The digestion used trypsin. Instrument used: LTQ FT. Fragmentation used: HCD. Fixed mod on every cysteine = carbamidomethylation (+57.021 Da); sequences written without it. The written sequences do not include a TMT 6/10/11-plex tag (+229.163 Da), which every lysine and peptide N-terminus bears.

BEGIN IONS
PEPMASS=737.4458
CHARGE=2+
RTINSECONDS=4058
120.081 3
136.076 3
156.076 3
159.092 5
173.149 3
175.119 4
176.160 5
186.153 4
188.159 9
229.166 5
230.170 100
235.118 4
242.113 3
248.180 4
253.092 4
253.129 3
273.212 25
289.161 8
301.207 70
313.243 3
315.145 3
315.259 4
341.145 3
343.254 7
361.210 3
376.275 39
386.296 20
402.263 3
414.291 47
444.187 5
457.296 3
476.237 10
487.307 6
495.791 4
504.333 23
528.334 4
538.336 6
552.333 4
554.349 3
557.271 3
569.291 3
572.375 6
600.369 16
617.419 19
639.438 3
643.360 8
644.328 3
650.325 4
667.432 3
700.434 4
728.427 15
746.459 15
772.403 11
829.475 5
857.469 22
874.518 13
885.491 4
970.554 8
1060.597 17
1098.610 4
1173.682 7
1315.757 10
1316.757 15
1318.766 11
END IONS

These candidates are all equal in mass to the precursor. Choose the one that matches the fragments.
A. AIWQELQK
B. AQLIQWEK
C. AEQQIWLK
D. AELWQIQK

The answer is A. Counting the matched b and y ions gives 14 for A, 4 for B, 4 for C and 8 for D.

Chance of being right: 99%
Ions assigned: Imm-W at 159.09, whole tag at 230.17, a1 at 273.21, b1 at 301.21, int. WQ at 315.15, y1 at 376.28, a2 at 386.30, b2 at 414.29, int. WQE at 444.19, y2-NH3 at 487.31, y2 at 504.33, int. IWQE at 557.27, a3 at 572.38, b3 at 600.37, y3 at 617.42, a4 at 700.43, b4 at 728.43, y4 at 746.46, a5 at 829.48, b5 at 857.47, y5 at 874.52, b6 at 970.55, y6 at 1060.60, b7 at 1098.61, y7 at 1173.68